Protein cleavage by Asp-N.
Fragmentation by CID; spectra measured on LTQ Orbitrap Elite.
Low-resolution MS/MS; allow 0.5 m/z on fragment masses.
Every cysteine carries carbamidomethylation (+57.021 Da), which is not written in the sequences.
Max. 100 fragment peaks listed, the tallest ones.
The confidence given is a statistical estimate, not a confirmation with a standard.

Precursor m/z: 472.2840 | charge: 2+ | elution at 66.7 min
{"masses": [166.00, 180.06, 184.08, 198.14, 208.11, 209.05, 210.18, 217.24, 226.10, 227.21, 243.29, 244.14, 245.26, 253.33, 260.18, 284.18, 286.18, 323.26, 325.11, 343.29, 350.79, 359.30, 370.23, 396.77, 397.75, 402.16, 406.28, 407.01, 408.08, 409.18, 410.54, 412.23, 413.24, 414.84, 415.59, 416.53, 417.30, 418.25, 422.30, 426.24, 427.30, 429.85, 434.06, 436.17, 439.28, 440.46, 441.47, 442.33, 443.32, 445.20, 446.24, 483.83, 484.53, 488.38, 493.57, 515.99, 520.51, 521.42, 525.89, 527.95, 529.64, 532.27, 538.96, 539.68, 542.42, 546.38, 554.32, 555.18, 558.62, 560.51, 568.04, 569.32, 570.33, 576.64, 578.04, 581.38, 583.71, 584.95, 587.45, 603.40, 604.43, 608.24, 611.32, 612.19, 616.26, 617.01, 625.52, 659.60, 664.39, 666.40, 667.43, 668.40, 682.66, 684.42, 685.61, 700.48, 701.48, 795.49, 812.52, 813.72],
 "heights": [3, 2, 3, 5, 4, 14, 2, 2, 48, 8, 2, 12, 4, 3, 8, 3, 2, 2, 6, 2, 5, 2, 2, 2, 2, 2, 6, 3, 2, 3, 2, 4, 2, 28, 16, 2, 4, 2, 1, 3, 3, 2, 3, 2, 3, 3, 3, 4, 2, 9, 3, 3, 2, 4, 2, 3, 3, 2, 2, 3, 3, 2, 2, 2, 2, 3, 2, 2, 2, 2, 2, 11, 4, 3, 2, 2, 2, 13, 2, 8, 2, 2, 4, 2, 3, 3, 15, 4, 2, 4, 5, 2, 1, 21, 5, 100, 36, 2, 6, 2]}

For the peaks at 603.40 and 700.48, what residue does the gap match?
A residue mass of 97.05, that of proline (P), matches the observed gap of 97.08.

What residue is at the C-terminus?
Leucine or isoleucine [L/I].

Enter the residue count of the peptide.
Number of residues: 8.

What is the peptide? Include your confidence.
#1 DKPFPVKL | 0.99

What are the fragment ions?
226.10 (b2-H2O) | 244.14 (b2) | 260.18 (y2) | 414.84 (y7 2+) | 439.28 (y4-NH3) | 603.40 (y5) | 604.43 (y5 isotope) | 666.40 (b6-H2O) | 667.43 (b6-NH3) | 668.40 (b6-NH3 isotope) | 684.42 (b6) | 685.61 (b6 isotope) | 700.48 (y6) | 701.48 (y6 isotope) | 812.52 (b7)

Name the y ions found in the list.
y2, y5, y6 and y7.

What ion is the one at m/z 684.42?
The ion observed at m/z 684.42 is b6. It represents the first 6 residues (DKPFPV), charge 1+.